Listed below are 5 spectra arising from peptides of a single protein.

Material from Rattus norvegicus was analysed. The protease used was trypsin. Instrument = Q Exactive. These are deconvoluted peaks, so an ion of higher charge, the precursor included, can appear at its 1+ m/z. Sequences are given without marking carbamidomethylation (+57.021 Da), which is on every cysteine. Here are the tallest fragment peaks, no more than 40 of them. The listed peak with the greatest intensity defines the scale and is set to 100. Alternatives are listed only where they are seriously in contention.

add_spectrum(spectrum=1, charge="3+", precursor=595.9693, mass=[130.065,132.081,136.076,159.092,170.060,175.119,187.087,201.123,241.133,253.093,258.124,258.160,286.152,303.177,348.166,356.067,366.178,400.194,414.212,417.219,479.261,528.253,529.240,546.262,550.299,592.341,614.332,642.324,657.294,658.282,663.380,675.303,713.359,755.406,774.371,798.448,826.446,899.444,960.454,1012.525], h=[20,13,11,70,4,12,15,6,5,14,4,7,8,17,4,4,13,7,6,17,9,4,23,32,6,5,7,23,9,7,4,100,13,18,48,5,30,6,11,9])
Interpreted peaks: y(1) 175.12, y(2) 303.18, y(3) 417.22, y(4) 546.26, y(5) 675.30, y(6) 774.37, y(7) 960.45, b(3) 414.21, b(4) 529.24, b(5) 642.32, b(6) 755.41, b(7) 826.45, b(8) 1012.53, y(2)-NH3 286.15, y(3)-NH3 400.19, y(4)-H2O 528.25, y(5)-H2O 657.29, y(5)-NH3 658.28, a(5) 614.33, a(7) 798.45, HD internal 253.09, AW internal 258.12, LHD internal 366.18, LHDL internal 479.26, immonium Y 136.08, immonium W 159.09
Plausible peptides:
1. YLHDLLAWVEENQR, 99%

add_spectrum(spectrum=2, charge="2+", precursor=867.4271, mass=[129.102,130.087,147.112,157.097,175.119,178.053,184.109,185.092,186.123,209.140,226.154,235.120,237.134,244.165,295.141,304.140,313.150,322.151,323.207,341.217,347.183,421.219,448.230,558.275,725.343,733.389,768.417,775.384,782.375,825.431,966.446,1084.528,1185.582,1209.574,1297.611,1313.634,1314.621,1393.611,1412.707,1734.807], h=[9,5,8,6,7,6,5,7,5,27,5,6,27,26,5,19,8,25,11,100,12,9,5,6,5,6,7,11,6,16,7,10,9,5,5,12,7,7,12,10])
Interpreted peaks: y(1) 147.11, y(2) 244.17, y(3) 341.22, y(5) 558.28, y(7) 768.42, y(8) 825.43, y(10) 1084.53, y(11) 1185.58, y(12) 1313.63, y(13) 1412.71, y(14)^2 775.38, b(2) 185.09, b(3) 322.15, b(4) 421.22, b(9) 966.45, y(1)-H2O 129.10, y(1)-NH3 130.09, y(2)-H2O 226.15, y(3)-H2O 323.21, b(3)-H2O 304.14, a(2) 157.10, HV-CO internal 209.14, PH internal 235.12, HV internal 237.13
Plausible peptides:
1. SPHVQTMQGPLGCPPK, 99%

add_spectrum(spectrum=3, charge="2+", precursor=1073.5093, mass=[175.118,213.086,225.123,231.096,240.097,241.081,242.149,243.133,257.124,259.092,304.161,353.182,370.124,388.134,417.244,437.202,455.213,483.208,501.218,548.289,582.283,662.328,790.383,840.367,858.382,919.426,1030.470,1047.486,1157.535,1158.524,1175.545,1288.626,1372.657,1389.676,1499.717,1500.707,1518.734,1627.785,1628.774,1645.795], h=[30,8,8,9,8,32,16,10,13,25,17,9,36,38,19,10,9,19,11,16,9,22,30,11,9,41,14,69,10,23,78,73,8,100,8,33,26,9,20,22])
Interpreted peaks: y(1) 175.12, y(2) 304.16, y(3) 417.24, y(4) 548.29, y(5) 662.33, y(6) 790.38, y(7) 919.43, y(8) 1047.49, y(9) 1175.55, y(10) 1288.63, y(11) 1389.68, y(13) 1645.80, b(2) 259.09, b(3) 388.13, b(4) 501.22, b(7) 858.38, y(9)-H2O 1157.54, y(9)-NH3 1158.52, y(11)-NH3 1372.66, y(12)-H2O 1499.72, y(12)-NH3 1500.71, y(13)-H2O 1627.79, y(13)-NH3 1628.77, b(2)-H2O 241.08, b(3)-H2O 370.12, b(4)-H2O 483.21, b(7)-H2O 840.37, a(2) 231.10, EL-H2O internal 225.12, LQ internal 242.15, EL internal 243.13, QQ internal 257.12
Plausible peptides:
1. EEELQQTLQQEQNMLER, 99%

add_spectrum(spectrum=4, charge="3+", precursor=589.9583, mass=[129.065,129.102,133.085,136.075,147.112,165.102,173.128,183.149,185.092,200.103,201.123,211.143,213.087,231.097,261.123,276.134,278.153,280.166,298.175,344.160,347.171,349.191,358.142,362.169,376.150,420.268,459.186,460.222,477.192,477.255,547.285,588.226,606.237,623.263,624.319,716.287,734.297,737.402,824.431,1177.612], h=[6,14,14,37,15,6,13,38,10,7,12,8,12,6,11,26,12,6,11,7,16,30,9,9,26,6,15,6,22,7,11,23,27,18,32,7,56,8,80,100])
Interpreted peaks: y(1) 147.11, y(2) 278.15, y(3) 349.19, y(4) 477.26, y(5) 624.32, y(6) 737.40, y(7) 824.43, b(2) 213.09, b(3) 376.15, b(4) 477.19, b(5) 606.24, b(6) 734.30, y(1)-H2O 129.10, y(2)-NH3 261.12, y(4)-NH3 460.22, b(3)-H2O 358.14, b(4)-H2O 459.19, b(5)-H2O 588.23, b(6)-H2O 716.29, a(2) 185.09, IS-CO internal 173.13, PI-CO internal 183.15, QA internal 200.10, IS internal 201.12, PI internal 211.14, TE internal 231.10, FQ internal 276.13, PIS-H2O internal 280.17, PIS internal 298.18, PYT-H2O internal 344.16, FQA internal 347.17, PYT internal 362.17, immonium Y 136.08
Plausible peptides:
1. DPYTEQPISLFQAMK, 99%

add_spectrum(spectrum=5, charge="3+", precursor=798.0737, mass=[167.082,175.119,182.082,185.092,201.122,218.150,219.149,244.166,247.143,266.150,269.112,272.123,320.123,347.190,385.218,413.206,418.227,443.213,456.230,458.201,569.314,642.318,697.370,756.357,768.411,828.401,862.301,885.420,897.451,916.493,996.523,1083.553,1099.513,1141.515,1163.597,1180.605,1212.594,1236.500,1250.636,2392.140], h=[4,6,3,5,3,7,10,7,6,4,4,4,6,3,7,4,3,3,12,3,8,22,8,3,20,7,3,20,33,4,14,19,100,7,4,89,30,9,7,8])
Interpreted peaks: y(1) 175.12, y(4) 456.23, y(5) 569.31, y(6) 697.37, y(7) 768.41, y(8) 897.45, y(9) 996.52, y(10) 1083.55, y(11) 1180.61, b(3) 385.22, b(6) 642.32, b(7) 828.40, b(8) 885.42, b(8)^2 443.21, b(10) 1099.51, b(11) 1212.59, PS-H2O internal 167.08, PS internal 185.09, GVD internal 272.12, WGVD internal 458.20
Plausible peptides:
1. RIDGAEWGVDLPSVEAQLGSHR, 99%

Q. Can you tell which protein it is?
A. Plectin (Plec, P30427).